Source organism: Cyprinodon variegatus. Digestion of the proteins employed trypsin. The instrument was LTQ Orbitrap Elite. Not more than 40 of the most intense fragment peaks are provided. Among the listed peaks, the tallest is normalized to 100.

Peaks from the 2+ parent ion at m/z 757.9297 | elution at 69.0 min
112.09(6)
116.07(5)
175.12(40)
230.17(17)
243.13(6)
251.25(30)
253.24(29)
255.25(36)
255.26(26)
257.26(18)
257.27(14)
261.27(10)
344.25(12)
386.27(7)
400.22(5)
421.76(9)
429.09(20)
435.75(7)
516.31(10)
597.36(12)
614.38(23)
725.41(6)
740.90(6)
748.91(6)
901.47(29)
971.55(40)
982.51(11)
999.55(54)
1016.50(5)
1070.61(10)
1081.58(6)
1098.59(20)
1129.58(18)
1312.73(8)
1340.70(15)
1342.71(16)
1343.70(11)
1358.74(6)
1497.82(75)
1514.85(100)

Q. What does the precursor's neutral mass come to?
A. 1513.845 Da, i.e. (m/z − 1.00728) × 2.

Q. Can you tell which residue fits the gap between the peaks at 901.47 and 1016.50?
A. The peaks are 115.03 apart, matching aspartate (D) with residue mass 115.03.

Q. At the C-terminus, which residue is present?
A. It is arginine (R).

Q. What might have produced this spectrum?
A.
* [TMT6plex]-RIDQQEVLER (prob. 0.99)

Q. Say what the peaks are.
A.
parent: 1514.85
b6: 999.55
y1: 175.12
a6: 971.55
y7: 901.47
b3: 614.38
y9: 1129.58
intact tag: 230.17
b3-NH3: 597.36
b6-NH3: 982.51
y4: 516.31
b5²⁺: 435.75
b1: 386.27
b7-NH3: 1081.58
immonium R-NH3: 112.09
b4-NH3: 725.41
parent-H2O²⁺: 748.91
y3-NH3: 400.22
y8: 1016.50

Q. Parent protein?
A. Peroxisomal bifunctional enzyme (A0A3Q2CEX9), residues 623 to 632; number of other genes with the same peptide: 1.

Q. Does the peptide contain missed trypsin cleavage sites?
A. 1 in total, after R1.

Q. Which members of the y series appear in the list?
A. y1, y4, y7, y8 and y9.

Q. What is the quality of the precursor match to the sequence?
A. Calc. m/z 757.9280, error +2.2 ppm.